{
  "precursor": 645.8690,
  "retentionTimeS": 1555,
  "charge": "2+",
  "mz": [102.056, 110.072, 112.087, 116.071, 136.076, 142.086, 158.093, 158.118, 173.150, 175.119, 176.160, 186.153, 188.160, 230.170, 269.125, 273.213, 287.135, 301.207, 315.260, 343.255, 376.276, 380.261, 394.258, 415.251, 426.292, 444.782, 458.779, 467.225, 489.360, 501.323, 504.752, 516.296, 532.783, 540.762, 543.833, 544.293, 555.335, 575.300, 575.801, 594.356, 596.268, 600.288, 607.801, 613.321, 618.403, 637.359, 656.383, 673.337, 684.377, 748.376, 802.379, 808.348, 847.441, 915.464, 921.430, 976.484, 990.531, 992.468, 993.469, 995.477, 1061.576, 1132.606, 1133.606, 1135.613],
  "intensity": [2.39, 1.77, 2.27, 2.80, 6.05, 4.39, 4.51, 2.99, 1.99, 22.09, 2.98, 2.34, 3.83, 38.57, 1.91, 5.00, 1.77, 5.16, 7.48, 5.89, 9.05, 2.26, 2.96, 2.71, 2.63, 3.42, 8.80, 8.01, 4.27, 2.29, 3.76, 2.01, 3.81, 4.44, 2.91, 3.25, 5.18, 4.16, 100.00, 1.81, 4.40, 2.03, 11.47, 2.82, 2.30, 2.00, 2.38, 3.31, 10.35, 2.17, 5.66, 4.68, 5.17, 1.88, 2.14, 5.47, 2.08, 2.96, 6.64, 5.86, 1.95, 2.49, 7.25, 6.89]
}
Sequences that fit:
#1 (tmt)-ANEEELK(tmt)	probable, 90%
Modifications: a TMT 6/10/11-plex tag on the N-terminus and a TMT 6/10/11-plex tag on K7; Formula: C50[13C]8H97N11[15N]2O19; Monoisotopic mass: 1289.7233 Da; Bonds covered: 6 of 6; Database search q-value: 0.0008; Protein: 26S proteasome non-ATPase regulatory subunit 6 (Psmd6, Q99JI4); Residues: 76-82; Species: Mus musculus
Labelled peaks: cleaved tag (230.170); y1 (376.276); b5 (802.379); b1 (301.207); a1 (273.213); y2 (489.360); b4 (673.337); b3 (544.293); b2 (415.251); imm(E) (102.056); y3 (618.403); y6 (990.531); a3 (516.296); precursor-NH3^2+ (637.359); b6 (915.464)

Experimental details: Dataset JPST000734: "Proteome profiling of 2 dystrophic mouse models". The sample is from Mus musculus. Conditions of this sample: strain: C57BL/6 background; material: tibialis anterior muscle; health: mixed: healthy and Duchenne muscular dystrophy models; multiplexed genotypes: wild type, mdx, mdx52 (3 mice each); fraction: IEF fraction 36. The protease used was trypsin. Mass spectrometer Q Exactive, fragmentation HCD.